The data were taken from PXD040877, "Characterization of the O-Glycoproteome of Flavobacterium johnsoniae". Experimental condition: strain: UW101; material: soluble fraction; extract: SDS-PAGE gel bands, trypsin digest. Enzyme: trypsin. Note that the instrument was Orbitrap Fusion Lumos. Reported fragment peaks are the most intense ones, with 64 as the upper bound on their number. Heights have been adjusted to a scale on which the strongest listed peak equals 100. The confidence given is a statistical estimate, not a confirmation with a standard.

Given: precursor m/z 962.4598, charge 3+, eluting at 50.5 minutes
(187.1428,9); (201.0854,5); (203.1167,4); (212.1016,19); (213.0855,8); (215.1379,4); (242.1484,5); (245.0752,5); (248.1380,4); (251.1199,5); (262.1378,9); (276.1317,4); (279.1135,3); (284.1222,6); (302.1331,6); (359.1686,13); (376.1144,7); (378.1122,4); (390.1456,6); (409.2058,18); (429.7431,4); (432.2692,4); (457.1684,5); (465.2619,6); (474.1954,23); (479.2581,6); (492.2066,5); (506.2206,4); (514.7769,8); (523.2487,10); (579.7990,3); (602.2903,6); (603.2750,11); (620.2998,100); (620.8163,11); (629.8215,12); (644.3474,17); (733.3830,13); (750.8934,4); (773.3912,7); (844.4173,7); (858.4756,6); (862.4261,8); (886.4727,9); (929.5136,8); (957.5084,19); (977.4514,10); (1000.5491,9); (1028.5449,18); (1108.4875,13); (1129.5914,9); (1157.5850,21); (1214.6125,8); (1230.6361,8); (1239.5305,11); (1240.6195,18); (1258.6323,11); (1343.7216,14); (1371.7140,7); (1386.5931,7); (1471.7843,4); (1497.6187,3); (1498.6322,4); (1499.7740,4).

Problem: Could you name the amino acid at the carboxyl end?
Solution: Residue: lysine (K).

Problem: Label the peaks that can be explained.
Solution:
int TI-CO: 187.1428
int AE: 201.0854
int PN: 212.1016
int PD: 213.0855
int TI: 215.1379
int IQ: 242.1484
int DE: 245.0752
int QF-CO: 248.1380
int FM-CO: 251.1199
y2: 262.1378
int QF: 276.1317
int FM: 279.1135
int AET-H2O: 284.1222
int AET: 302.1331
int PNF: 359.1686
int MDE: 376.1144
int MMD: 378.1122
y3: 409.2058
b3: 432.2692
int PNFD: 474.1954
b8++: 479.2581
y4-NH3: 506.2206
b9++: 514.7769
y4: 523.2487
y5-H2O: 602.2903
y5-NH3: 603.2750
y5: 620.2998
b11-H2O++: 620.8163
b11++: 629.8215
b5: 644.3474
y6: 733.3830
b6: 773.3912
y7-H2O: 844.4173
a7: 858.4756
y7: 862.4261
b7: 886.4727
a8: 929.5136
b8: 957.5084
y8: 977.4514
a9: 1000.5491
b9: 1028.5449
y9: 1108.4875
a10: 1129.5914
b10: 1157.5850
a11: 1230.6361
y10: 1239.5305
b11-H2O: 1240.6195
b11: 1258.6323
a12: 1343.7216
b12: 1371.7140
y11: 1386.5931
a13: 1471.7843
y12-NH3: 1497.6187
y12-NH3 13C: 1498.6322
b13: 1499.7740

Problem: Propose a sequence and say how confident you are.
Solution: FKRPDELAAETIQFMMDELPNFDK
Match confidence: 99%

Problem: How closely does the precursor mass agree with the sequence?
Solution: The expected m/z is 962.4665, making the error -6.9 ppm.

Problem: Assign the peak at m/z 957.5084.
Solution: The annotation at m/z 957.5084 is b8, which stands for the first 8 residues (FKRPDELA), charge 1+.

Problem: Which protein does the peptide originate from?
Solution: acetyl-CoA C-acyltransferase (Fjoh_4755, A5FAL9), residues 24 to 47.